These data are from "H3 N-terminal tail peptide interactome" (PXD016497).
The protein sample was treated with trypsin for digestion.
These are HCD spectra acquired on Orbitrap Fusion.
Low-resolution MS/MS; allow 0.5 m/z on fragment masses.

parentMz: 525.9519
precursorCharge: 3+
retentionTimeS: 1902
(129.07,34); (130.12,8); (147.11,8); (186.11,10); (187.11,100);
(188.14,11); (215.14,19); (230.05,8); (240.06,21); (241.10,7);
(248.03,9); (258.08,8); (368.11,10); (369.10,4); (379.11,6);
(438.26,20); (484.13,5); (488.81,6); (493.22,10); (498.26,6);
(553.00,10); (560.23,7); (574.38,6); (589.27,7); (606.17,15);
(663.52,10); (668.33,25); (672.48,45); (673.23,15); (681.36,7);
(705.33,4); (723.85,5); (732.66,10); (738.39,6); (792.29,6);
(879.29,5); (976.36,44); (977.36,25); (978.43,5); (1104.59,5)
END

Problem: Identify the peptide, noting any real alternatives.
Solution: TLQEKPSSVLNMTK
Conf.: secure, 99%

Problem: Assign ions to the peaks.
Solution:
147.11 y1
248.03 y2
379.11 y3
493.22 y4
606.17 y5
705.33 y6
792.29 y7
879.29 y8
976.36 y9
488.81 y9++
1104.59 y10
553.00 y10++
681.36 y12++
738.39 y13++
215.14 b2
129.07 y1-H2O
230.05 y2-H2O
589.27 y5-NH3
672.48 y12-H2O++
187.11 a2
977.36 y9 isotope

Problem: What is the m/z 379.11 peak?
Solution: That peak, m/z 379.11, is y3: the last 3 residues (MTK), charge 1+.

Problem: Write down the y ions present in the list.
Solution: y1, y2, y3, y4, y5, y6, y7, y8, y9, y10, y12 and y13.

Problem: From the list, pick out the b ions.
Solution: b2.

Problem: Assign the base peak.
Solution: Identity of m/z 187.11: a2 - the first 2 residues (TL), charge 1+, minus CO.